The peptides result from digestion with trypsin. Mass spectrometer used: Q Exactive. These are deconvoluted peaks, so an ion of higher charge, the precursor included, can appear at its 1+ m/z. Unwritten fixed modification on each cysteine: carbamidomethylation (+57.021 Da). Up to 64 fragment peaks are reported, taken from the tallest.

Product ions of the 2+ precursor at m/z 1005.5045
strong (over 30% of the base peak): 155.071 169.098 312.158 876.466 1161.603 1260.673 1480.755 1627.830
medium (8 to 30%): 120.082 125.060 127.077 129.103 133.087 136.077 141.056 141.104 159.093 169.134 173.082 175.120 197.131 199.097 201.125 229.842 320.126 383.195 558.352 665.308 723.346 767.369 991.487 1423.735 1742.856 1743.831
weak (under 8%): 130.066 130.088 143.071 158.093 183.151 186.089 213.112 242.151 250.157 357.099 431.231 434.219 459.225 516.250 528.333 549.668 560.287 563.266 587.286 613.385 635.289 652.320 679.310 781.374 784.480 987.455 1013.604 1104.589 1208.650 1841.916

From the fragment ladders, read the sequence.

The precursor m/z of 1005.5045 at charge 2+ translates to a neutral mass of 2008.994 Da.

Reading from the C-terminal end, the y series starts at water plus a proton (19.018):
y1 175.120: +156.102 = R
y3 434.219: +259.099 = a gap (could be C(+57.02) + V, or M + Q, in either order)
y4 563.266: +129.047 = E
y ion 876.466: +313.200 = a stretch of undetermined residues
y ion 991.487: +115.021 = D
y ion 1104.589: +113.102 = L/I
y ion 1161.603: +57.014 = G
y ion 1260.673: +99.070 = V
y ion 1423.735: +163.062 = Y
y ion 1480.755: +57.020 = G
y ion 1627.830: +147.075 = F
y ion 1742.856: +115.026 = D
y ion 1841.916: +99.060 = V
Remaining mass between the last y ion and MH+: 168.09 = a gap (could be A + P, in either order)

From a start of one proton (1.007), the b ions read from the N-terminal end:
b2 169.098: +168.091 = a gap (could be A + P, in either order)
b4 383.195: +214.097 = a gap (could be D + V, in either order)
b6 587.286: +204.091 = a gap (could be F + G, in either order)

So far the sequence reads [gap 168.091]VDFGYVGLD[gap 313.200]E[gap 259.099]R, with masses in place of the unread parts. I and L are not distinguished.

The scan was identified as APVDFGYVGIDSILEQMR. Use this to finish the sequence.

AP accounts for the 168.091 gap (calc. 168.090).
SIL accounts for the 313.200 gap (calc. 313.200).
QM accounts for the 259.099 gap (calc. 259.099).
Whole peptide: calculated 2008.993 Da, measured 2008.994.

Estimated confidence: near certain, 99%
Peak assignments: 175.120 (y(1)), 434.219 (y(3)), 563.266 (y(4)), 876.466 (y(7)), 991.487 (y(8)), 1104.589 (y(9)), 1161.603 (y(10)), 1260.673 (y(11)), 1423.735 (y(12)), 1480.755 (y(13)), 1627.830 (y(14)), 1742.856 (y(15)), 1841.916 (y(16)), 169.098 (b(2)), 383.195 (b(4)), 587.286 (b(6)), 158.093 (y(1)-NH3), 250.157 (b(3)-H2O), 141.104 (a(2)), 169.134 (internal-PV-CO), 197.131 (internal-PV), 201.125 (internal-SI), 312.158 (internal-PVD), 320.126 (internal-DFG), 459.225 (internal-PVDF), 516.250 (internal-PVDFG), 679.310 (internal-PVDFGY), 120.082 (imm. F), 136.077 (imm. Y)